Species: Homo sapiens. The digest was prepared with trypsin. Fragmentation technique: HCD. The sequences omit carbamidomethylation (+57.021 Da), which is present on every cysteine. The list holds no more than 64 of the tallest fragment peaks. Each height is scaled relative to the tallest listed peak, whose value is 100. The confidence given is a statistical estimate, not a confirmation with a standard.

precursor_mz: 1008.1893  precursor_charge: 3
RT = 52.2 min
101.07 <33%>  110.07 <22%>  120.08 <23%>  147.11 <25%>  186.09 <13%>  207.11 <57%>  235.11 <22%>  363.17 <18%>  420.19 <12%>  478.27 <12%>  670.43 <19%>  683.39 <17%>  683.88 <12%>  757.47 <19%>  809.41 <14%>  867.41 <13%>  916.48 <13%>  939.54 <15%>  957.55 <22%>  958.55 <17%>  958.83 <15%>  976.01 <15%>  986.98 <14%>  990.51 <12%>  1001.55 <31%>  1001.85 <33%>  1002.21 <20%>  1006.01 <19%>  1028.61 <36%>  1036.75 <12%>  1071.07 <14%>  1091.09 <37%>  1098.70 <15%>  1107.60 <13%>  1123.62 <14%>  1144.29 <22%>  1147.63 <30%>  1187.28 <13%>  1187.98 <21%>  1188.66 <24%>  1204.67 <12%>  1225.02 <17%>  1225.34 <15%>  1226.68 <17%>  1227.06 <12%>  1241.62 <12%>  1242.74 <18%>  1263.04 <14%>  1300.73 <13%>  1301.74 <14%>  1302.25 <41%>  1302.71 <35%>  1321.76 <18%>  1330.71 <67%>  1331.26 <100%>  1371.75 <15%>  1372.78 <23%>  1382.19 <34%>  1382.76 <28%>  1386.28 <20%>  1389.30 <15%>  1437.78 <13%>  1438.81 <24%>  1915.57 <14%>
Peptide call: SFQGPVLIGSSHGGVN(+0.98)IEDVAAESPEAIIK
Estimated confidence: less likely
Competing matches: SFQGPVLIGSSHGGVNIEDVAAESPEAIIK selected as M+1 (less likely)
The 1 Da shift has two readings: isotope or deamidation.
Measured neutral mass: 3021.546 Da
Fragment ions for the leading candidate:
m/z 101.07: imm(Q)
m/z 110.07: imm(H)
m/z 120.08: imm(F)
m/z 147.11: y1
m/z 207.11: a2
m/z 235.11: b2
m/z 363.17: b3
m/z 420.19: b4
m/z 670.43: y6
m/z 757.47: y7
m/z 939.54: y9-H2O
m/z 1330.71: y27++
m/z 1382.19: b28++